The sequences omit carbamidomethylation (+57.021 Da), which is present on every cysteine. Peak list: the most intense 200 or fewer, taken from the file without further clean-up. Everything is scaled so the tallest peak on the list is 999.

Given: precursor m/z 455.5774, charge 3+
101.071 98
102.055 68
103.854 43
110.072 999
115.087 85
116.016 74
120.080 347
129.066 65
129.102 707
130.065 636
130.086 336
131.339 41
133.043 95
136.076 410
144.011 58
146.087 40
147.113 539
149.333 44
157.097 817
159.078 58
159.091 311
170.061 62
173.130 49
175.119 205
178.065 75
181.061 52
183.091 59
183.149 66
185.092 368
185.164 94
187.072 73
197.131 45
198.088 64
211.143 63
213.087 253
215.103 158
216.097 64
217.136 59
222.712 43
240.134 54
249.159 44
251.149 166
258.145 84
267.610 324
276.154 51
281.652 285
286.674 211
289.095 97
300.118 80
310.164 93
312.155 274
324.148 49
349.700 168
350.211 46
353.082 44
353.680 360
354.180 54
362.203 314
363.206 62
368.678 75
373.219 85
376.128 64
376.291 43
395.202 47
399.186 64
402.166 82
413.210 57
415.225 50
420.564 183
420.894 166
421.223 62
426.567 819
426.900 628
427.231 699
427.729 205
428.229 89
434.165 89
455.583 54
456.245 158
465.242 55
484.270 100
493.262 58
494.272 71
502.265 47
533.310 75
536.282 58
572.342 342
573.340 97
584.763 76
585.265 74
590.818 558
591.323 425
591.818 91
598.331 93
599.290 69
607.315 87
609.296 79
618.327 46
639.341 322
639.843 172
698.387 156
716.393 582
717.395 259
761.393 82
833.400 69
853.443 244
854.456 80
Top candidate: SPDVIHGSPISQK (firm, 99%)
Theoretical neutral mass: 1363.7096 Da
Matched intensity: 65%
Bond coverage: 10 of 12
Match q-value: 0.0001
Annotated peaks: 101.071 (Imm-Q), 110.072 (Imm-H), 129.102 (y1-H2O), 130.086 (y1-NH3), 147.113 (y1), 157.097 (a2), 183.149 (int PI-CO), 185.092 (b2), 198.088 (int SQ-H2O), 211.143 (int PI), 213.087 (int PD), 215.103 (int DV), 216.097 (int SQ), 251.149 (int IH), 258.145 (y2-NH3), 286.674 (y5^2+), 300.118 (b3), 312.155 (int PDV), 349.700 (y7-H2O^2+), 353.680 (b7^2+), 354.180 (b7^2+ isotope), 362.203 (y3), 363.206 (y3 isotope), 395.202 (int IHGS), 399.186 (b4), 426.567 (y12^3+), 426.900 (y12^3+ isotope), 427.231 (y8^2+), 427.729 (y8^2+ isotope), 428.229 (y8^2+ 2nd isotope), 465.242 (int DVIH), 493.262 (b10-H2O^2+), 502.265 (b10^2+), 533.310 (y10^2+), 572.342 (y5), 573.340 (y5 isotope), 590.818 (y11^2+), 591.323 (y11^2+ isotope), 639.341 (y12^2+), 639.843 (y12^2+ isotope), 698.387 (y7-H2O), 716.393 (y7), 717.395 (y7 isotope), 853.443 (y8)

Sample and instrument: Derived from Macaca mulatta. Pharmacoproteomics of rhesus macaque cerebrospinal fluid after a single oral dose of the BACE inhibitor MBI-4 or vehicle, to find in vivo BACE1 substrates. CSF was sampled before dosing and at 12 and 24 h after dosing, with three animals per dose level. Recorded for this sample: material: cerebrospinal fluid. Protein digestion was performed with trypsin. Acquisition: HCD on Q Exactive.